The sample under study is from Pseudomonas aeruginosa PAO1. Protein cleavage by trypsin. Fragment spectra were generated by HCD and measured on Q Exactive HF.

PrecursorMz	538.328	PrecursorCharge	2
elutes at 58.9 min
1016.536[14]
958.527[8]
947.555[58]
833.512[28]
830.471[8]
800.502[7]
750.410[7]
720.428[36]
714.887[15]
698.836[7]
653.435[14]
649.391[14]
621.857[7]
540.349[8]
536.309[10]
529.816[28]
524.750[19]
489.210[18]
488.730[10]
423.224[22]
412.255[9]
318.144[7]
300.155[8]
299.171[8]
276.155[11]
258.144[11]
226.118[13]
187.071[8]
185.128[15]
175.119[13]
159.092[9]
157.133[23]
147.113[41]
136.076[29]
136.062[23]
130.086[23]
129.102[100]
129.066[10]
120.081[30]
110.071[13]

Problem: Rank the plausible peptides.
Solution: KNIALIFEK
Estimated probability: 99%

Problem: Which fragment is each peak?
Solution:
ion	m/z
y1-H2O	129.102
y8	947.555
y1	147.113
y6	720.428
immonium F	120.081
parent-NH3++	529.816
y7	833.512
internal-IA-CO	157.133
y1-NH3	130.086
y3	423.224
internal-IA	185.128
y5	649.391
b6	653.435
b2-NH3	226.118
y2	276.155
y2-H2O	258.144
y4	536.309
internal-NIAL	412.255
b5	540.349
internal-NIA	299.171
b7	800.502

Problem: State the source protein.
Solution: Ornithine carbamoyltransferase, catabolic (arcB, P08308), residues 47 to 55.

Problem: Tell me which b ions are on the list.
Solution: b5, b6 and b7.

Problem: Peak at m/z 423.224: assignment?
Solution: It is y3 at m/z 423.224: the last 3 residues (FEK), charge 1+.

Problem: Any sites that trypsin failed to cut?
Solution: The enzyme failed to cut after K1, giving a count of 1.